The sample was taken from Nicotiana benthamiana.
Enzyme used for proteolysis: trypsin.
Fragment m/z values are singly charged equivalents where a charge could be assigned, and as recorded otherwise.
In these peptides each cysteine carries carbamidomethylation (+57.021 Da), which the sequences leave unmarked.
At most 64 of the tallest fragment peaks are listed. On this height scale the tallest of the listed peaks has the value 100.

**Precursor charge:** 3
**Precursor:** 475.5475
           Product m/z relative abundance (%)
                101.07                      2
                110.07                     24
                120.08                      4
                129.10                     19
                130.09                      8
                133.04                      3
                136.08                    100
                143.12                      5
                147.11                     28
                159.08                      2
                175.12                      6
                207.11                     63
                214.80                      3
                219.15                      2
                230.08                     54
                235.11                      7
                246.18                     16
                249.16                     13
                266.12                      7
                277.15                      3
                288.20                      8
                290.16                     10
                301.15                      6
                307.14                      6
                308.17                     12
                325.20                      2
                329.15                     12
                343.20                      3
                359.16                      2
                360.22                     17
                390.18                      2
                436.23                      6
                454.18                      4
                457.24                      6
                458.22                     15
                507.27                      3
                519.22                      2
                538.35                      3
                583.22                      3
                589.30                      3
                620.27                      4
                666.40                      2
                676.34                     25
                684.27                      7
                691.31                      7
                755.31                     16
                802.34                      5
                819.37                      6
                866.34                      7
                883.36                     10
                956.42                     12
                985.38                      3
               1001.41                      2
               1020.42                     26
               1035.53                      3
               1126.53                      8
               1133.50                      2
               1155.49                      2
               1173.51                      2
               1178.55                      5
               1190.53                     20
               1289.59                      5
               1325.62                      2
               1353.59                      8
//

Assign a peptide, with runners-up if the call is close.
* AYGIHQATEM[+15.9949]CK: confident, 99%

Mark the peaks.
m/z 101.07: imm Q
m/z 110.07: imm H
m/z 129.10: y1-H2O
m/z 130.09: y1-NH3
m/z 133.04: imm C(cam)
m/z 136.08: imm Y
m/z 147.11: y1
m/z 207.11: a2
m/z 235.11: b2
m/z 266.12: internal HQ
m/z 301.15: internal QAT
m/z 307.14: y2
m/z 308.17: internal GIH
m/z 390.18: y3-CH4SO
m/z 436.23: internal GIHQ
m/z 454.18: y3
m/z 519.22: y4-CH4SO
m/z 583.22: y4
m/z 620.27: y5-CH4SO
m/z 684.27: y5
m/z 691.31: y6-CH4SO
m/z 755.31: y6
m/z 819.37: y7-CH4SO
m/z 866.34: y7-NH3
m/z 883.36: y7
m/z 956.42: y8-CH4SO
m/z 1020.42: y8
m/z 1126.53: y10-CH4SO
m/z 1133.50: y9
m/z 1173.51: y10-NH3
m/z 1190.53: y10
m/z 1289.59: y11-CH4SO
m/z 1353.59: y11